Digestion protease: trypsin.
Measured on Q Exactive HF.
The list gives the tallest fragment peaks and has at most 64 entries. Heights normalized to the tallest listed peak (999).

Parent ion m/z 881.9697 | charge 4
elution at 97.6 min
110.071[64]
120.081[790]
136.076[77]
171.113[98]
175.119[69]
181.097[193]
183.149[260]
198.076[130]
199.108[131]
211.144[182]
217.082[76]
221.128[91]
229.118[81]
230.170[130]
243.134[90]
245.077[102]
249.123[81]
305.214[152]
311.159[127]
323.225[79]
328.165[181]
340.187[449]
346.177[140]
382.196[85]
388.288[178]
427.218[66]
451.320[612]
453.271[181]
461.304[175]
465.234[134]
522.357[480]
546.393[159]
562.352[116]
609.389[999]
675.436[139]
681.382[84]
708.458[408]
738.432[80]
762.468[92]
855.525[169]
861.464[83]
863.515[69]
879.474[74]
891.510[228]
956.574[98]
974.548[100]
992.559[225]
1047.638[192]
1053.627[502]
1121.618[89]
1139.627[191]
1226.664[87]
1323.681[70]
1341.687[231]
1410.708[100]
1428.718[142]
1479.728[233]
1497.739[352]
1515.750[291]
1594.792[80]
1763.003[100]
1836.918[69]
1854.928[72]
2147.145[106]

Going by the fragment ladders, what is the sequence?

The precursor's neutral mass is 3523.850 Da, given m/z 881.9697 and charge 4+.

y series, read from the C-terminus, starting from water plus a proton (19.018):
y1 451.320: +432.302 = K(+304.21)
y2 522.357: +71.037 = A
y3 609.389: +87.032 = S
y4 708.458: +99.069 = V
y5 855.525: +147.067 = F
y6 956.574: +101.049 = T
y7 1053.627: +97.053 = P
The last y ion falls 2471.23 short of MH+, which corresponds to a gap (residues unknown)

b ions, from the N-terminus, starting at a proton (1.007):
b2 546.393: +545.386 = a gap that may be K(+304.21) + L/I (this step gives no order)
b3 675.436: +129.043 = E
b4 762.468: +87.032 = S
b5 891.510: +129.042 = E
b6 992.559: +101.049 = T
b7 1139.627: +147.068 = F
b8 1226.664: +87.037 = S
b9 1341.687: +115.023 = D
b10 1428.718: +87.031 = S
b11 1515.750: +87.032 = S
b(n) 1854.928: +339.178 = a gap (residues unknown)

Between the cleavages of b 1854.928 and y 1053.627, by the precursor mass: 617.31 = a gap (residues unknown)

What the steps support is (545.386 Da)ESETFSDSS(339.178 Da)(617.31 Da)PTFVSAK[+304.2071]; they leave the rest open.

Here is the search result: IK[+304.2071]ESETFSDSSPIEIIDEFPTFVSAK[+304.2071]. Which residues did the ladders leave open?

- IK[+304.2071]: calculated 545.386, observed 545.386
- PIE: calculated 339.179, observed 339.178
- IIDEF: calculated 617.306, observed 617.31
Peptide mass: 3523.847 Da (calculated).

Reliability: 99%
Labelled peaks:
immonium F: 120.081
int. PT-CO: 171.113
int. PT-H2O: 181.097
int. PI-CO: 183.149
int. PT: 199.108
int. PI: 211.144
int. ES: 217.082
int. TF-CO: 221.128
int. ID: 229.118
int. IE: 243.134
int. DE: 245.077
int. TF: 249.123
cleaved tag: 305.214
int. FPT-H2O: 328.165
int. PIE: 340.187
int. FPT: 346.177
int. SPIE: 427.218
y1: 451.320
int. PIEI: 453.271
y2: 522.357
b2: 546.393
int. K[+304.2071]E: 562.352
y3: 609.389
b3: 675.436
int. PIEIID: 681.382
y4: 708.458
b4: 762.468
y5: 855.525
a5: 863.515
b5: 891.510
y6: 956.574
b6-H2O: 974.548
b6: 992.559
y7: 1053.627
b7-H2O: 1121.618
b7: 1139.627
b8: 1226.664
b9-H2O: 1323.681
b9: 1341.687
b10-H2O: 1410.708
b10: 1428.718
b11-H2O: 1497.739
b11: 1515.750
b12-H2O: 1594.792
b14-H2O: 1836.918
b14: 1854.928